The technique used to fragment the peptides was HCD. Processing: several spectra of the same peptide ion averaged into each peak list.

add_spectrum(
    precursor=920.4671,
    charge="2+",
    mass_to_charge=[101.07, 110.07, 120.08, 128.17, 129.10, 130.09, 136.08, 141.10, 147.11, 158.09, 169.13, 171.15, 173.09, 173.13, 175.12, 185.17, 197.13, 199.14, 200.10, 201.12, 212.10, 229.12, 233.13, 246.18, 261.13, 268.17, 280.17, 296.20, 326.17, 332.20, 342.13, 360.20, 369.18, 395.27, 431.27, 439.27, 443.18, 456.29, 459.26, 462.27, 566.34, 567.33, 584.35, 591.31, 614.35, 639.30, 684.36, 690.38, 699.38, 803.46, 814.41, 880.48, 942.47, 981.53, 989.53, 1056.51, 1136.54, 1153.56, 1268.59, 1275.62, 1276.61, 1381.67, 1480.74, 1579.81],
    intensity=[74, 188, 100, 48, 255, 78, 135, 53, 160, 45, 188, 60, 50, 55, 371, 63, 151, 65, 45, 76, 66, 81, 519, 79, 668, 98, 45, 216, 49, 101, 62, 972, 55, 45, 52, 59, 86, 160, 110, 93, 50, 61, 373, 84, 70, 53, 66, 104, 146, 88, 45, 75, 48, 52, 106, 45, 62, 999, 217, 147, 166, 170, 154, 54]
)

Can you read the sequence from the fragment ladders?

Precursor m/z 920.4671, charge 2+, neutral mass 1838.920 Da.

y series (read from the C-terminus; start 19.018, water plus a proton):
y1 175.12: +156.10 = R
y? 456.29: +281.17 = a gap of unknown composition
y? 584.35: +128.06 = Q
y? 699.38: +115.03 = D
y? 814.41: +115.03 = D
y? 942.47: +128.06 = Q
y? 1056.51: +114.04 = N
y? 1153.56: +97.05 = P
y? 1268.59: +115.03 = D
y? 1381.67: +113.08 = L/I
y? 1480.74: +99.07 = V
y? 1579.81: +99.07 = V
The gap from the last y ion to the whole peptide (MH+) is 260.12, which corresponds to a gap that fits L/I + M(+15.99), or P + Y (order open)

The b ladder begins at 1.007 (a proton) and is read from the N-terminus:
b2 261.13: +260.12 = a gap that fits L/I + M(+15.99), or P + Y (order open)
b3 360.20: +99.07 = V
b4 459.26: +99.06 = V

Together the steps give [260.12]VVLDPNQDDQ[281.17]R, with each open stretch written as its mass. Leu and Ile weigh the same, so both are written L.

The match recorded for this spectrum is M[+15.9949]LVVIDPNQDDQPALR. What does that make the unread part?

260.12 Da is M[+15.9949]L, whose residues add up to 260.119.
281.17 Da is PAL, whose residues add up to 281.174.
Its calculated mass is 1838.920 Da, and the precursor gives 1838.920.

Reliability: 0.99
Annotated peaks: 101.07 is immonium Q, 158.09 is y1-NH3, 171.15 is int VV-CO, 175.12 is y1, 197.13 is b2-CH4SO, 199.14 is int VV, 201.12 is int ID-CO, 212.10 is int PN, 229.12 is int ID, 233.13 is a2, 261.13 is b2, 296.20 is b3-CH4SO, 326.17 is int IDP, 332.20 is a3, 360.20 is b3, 395.27 is b4-CH4SO, 431.27 is a4, 439.27 is y4-NH3, 456.29 is y4, 459.26 is b4, 567.33 is y5-NH3, 584.35 is y5, 699.38 is y6, 814.41 is y7, 942.47 is y8, 1056.51 is y9, 1136.54 is y10-NH3, 1153.56 is y10, 1268.59 is y11, 1381.67 is y12, 1480.74 is y13, 1579.81 is y14